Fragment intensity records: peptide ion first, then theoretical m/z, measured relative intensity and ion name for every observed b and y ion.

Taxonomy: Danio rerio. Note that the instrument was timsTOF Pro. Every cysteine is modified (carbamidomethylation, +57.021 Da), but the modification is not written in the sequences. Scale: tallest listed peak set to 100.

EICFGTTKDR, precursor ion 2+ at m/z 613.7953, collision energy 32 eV
243.134, 12 <b_2>; 290.146, 19 <y_2>; 403.165, 42 <b_3>; 418.241, 27 <y_3>; 519.289, 27 <y_4>; 550.233, 11 <b_4>; 607.254, 3 <b_5>; 620.336, 42 <y_5>;
677.358, 100 <y_6>; 824.426, 35 <y_7>; 984.457, 32 <y_8>; 1052.472, 5 <b_9>; 1097.541, 8 <y_9>

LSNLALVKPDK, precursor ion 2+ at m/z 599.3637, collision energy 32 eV
262.140, 6 <y_2>; 315.166, 60 <b_3>; 359.193, 100 <y_3>; 428.250, 39 <b_4>; 487.287, 32 <y_4>; 499.287, 19 <b_5>; 586.356, 21 <y_5>; 612.372, 7 <b_6>;
699.440, 14 <y_6>; 711.440, 7 <b_7>; 770.477, 20 <y_7>; 883.561, 2 <y_8>; 997.604, 12 <y_9>; 1051.615, 2 <b_10>; 1084.636, 5 <y_10>

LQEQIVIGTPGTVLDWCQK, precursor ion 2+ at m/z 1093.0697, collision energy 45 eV
371.193, 54 <b_3>; 435.202, 81 <y_3>; 499.251, 85 <b_4>; 612.335, 83 <b_5>; 621.281, 76 <y_4>; 711.404, 70 <b_6>; 736.308, 76 <y_5>; 824.488, 43 <b_7>;
849.392, 59 <y_6>; 881.509, 54 <b_8>; 982.557, 35 <b_9>; 1049.508, 22 <y_8>; 1136.631, 35 <b_11>; 1203.583, 100 <y_10>; 1304.630, 20 <y_11>; 1361.652, 39 <y_12>;
1474.736, 33 <y_13>